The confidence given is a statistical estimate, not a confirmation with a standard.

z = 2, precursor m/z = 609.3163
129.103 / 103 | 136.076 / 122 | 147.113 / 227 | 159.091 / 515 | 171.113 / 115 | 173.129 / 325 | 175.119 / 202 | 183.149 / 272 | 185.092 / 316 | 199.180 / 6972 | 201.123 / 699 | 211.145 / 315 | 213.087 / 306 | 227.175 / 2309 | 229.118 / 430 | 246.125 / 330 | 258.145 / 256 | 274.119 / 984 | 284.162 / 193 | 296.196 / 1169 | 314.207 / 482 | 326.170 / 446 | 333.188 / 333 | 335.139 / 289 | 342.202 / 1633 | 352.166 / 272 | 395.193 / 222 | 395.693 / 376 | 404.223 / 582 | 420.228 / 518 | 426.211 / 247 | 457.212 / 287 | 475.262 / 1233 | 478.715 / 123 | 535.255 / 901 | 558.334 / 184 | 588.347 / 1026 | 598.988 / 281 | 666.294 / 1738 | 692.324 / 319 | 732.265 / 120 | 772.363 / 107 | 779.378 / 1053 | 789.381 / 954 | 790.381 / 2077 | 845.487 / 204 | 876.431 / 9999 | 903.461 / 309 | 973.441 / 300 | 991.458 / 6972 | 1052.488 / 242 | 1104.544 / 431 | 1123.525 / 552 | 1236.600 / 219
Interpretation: LIDPLMDC[+57.0215]LK
ID confidence: 0.99
Modifications: carbamidomethylation on C8
Formula: C53H92N12O16S2
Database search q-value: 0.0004
Labelled peaks:
mz,ion
147.113,y1
420.228,y3
535.255,y4
666.294,y5
779.378,y6
876.431,y7
991.458,y8
1104.544,y9
227.175,b2
342.202,b3
129.103,y1-H2O
973.441,y8-H2O
199.180,a2
314.207,a3
183.149,int PL-CO
185.092,int DP-CO
201.123,int ID-CO
211.145,int PL
213.087,int DP
229.118,int ID
326.170,int IDP
457.212,int DPLM

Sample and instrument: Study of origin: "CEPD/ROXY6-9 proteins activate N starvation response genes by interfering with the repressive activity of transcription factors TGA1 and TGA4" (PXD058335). The sample was taken from Arabidopsis thaliana. Sample conditions: strain: Col-0; material: root; treatment: biotin 150 µM, 1 h; extract: streptavidin pull-down of biotinylated proteins. The sample was digested using trypsin. Spectra from Q Exactive HF. Charge deconvolution was applied to those fragments whose charge was readable.